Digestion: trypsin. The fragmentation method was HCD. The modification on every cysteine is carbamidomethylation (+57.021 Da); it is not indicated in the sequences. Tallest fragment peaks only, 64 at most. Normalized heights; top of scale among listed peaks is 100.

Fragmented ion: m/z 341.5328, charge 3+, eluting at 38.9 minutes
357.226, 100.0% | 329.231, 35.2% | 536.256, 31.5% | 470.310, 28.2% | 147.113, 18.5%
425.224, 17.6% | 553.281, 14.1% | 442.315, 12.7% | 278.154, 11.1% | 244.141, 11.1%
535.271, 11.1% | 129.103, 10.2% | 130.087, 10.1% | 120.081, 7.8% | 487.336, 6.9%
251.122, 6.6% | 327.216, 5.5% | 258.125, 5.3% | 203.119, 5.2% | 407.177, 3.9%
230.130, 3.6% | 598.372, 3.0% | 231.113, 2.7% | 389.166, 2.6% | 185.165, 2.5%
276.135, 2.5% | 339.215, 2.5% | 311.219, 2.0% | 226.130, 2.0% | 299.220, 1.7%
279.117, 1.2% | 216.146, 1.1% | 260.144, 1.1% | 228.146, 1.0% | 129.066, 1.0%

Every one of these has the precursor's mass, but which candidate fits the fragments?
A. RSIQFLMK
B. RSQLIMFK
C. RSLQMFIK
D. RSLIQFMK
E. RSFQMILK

D, i.e. RSLIQFMK. Matched b and y ions: 4 for A, 4 for B, 3 for C, 8 for D and 2 for E.

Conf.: confident, 99%
Identified fragments:
357.226,b3
329.231,a3
536.256,y4-NH3
470.310,b4
147.113,y1
425.224,y3
553.281,y4
442.315,a4
278.154,y2
244.141,b2
535.271,y4-H2O
129.103,y1-H2O
130.087,y1-NH3
120.081,imm F
251.122,internal-FM-CO
407.177,internal-QFM
598.372,b5
276.135,internal-QF
339.215,b3-H2O
226.130,b2-H2O
279.117,internal-FM
216.146,a2
260.144,y2-H2O